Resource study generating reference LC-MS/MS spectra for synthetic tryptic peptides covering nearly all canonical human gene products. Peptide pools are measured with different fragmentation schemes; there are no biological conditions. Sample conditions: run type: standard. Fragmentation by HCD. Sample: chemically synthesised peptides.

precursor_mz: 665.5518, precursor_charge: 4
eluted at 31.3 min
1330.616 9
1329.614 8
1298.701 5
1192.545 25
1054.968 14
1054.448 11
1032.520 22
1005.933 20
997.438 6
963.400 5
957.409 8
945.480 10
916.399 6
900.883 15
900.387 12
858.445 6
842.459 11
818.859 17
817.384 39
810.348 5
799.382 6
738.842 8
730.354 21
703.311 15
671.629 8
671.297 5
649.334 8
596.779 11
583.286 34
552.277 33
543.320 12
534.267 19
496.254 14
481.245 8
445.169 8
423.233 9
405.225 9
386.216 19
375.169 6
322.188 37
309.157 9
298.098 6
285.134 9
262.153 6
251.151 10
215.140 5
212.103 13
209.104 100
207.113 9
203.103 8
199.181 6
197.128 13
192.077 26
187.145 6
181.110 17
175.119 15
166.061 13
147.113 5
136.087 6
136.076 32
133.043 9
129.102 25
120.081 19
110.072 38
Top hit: AHLTEPPNYC[Carbamidomethyl]FHC[Carbamidomethyl]SKSFSSFSR, 0.99
Formula: C117H167N33O35S2 | Matched intensity: 80% | Cleavages seen: 19 of 21
Ion assignments: 110.072 is Imm-H, 120.081 is Imm-F, 133.043 is Imm-C(cam), 136.076 is Imm-Y, 175.119 is y1, 181.110 is a2, 187.145 is int. LT-CO, 197.128 is int. LT-H2O, 209.104 is b2, 212.103 is int. PN, 215.140 is int. LT, 251.151 is int. HL, 262.153 is y2, 285.134 is int. FH, 298.098 is int. HC[Carbamidomethyl], 309.157 is int. PPN, 322.188 is b3, 375.169 is int. PNY, 405.225 is b4-H2O, 423.233 is b4, 445.169 is int. C[Carbamidomethyl]FH, 481.245 is int. HLTE, 496.254 is y4, 534.267 is b5-H2O, 552.277 is b5, 583.286 is y5, 596.779 is y10^2+, 649.334 is b6, 703.311 is y17^3+, 730.354 is y6, 738.842 is y12^2+, 799.382 is y7-H2O, 810.348 is y13-NH3^2+, 817.384 is y7, 818.859 is y13^2+, 900.387 is y14^2+, 900.883 is y14^2+ iso1, 945.480 is y8, 957.409 is y15^2+, 997.438 is y16-NH3^2+, 1005.933 is y16^2+, 1032.520 is y9, 1054.448 is y17^2+, 1192.545 is y10, 1329.614 is y11, 1330.616 is y11 iso1